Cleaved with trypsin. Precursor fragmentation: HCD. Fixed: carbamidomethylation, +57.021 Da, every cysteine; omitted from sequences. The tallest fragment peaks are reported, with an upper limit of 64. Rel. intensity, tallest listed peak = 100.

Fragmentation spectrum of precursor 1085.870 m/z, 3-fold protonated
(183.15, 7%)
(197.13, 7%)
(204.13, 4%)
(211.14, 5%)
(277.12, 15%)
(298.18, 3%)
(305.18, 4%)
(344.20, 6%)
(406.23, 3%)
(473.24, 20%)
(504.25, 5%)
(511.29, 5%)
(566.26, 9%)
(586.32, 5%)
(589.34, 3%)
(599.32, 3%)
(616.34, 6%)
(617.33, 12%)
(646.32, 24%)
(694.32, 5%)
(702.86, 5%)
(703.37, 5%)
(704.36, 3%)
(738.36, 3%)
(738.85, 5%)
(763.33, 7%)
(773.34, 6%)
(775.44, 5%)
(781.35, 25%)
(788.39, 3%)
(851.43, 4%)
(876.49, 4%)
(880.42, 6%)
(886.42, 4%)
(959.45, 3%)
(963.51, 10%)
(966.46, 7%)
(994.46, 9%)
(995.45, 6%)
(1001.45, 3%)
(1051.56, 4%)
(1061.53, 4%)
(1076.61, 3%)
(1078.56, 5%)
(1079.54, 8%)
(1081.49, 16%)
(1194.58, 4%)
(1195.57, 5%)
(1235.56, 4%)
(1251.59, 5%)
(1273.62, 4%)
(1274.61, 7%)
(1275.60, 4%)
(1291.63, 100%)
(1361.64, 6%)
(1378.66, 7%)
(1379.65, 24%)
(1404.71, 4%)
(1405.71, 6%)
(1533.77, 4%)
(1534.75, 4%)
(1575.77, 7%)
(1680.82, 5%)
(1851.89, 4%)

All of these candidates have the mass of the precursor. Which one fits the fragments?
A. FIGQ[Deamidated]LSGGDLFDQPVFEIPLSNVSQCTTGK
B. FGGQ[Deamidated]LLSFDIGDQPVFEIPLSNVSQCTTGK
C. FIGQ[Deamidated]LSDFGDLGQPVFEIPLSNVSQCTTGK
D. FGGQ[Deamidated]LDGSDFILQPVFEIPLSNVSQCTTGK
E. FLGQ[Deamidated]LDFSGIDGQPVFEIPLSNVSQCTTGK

B, sequence FGGQ[Deamidated]LLSFDIGDQPVFEIPLSNVSQCTTGK.

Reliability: 0.99
Annotated peaks:
183.15: internal IP-CO
197.13: internal PV
204.13: y2
211.14: internal IP
277.12: internal FE
298.18: internal PLS
305.18: y3
344.20: internal PVF
406.23: y4
473.24: internal PVFE
504.25: b5
511.29: internal PLSNV
566.26: y5
586.32: internal PVFEI
599.32: b6-H2O
617.33: b6
646.32: y12(2+)
694.32: y6
702.86: y13(2+)
703.37: y13(2+) iso1
704.36: b7
781.35: y7
851.43: b8
880.42: y8
966.46: b9
994.46: y9
1061.53: b10-H2O
1079.54: b10
1081.49: y10
1194.58: y11
1251.59: b12
1273.62: y12-H2O
1274.61: y12-NH3
1291.63: y12
1361.64: b13-H2O
1379.65: b13
1404.71: y13
1405.71: y13 iso1
1533.77: y14
1575.77: b15
1680.82: y15
1851.89: b17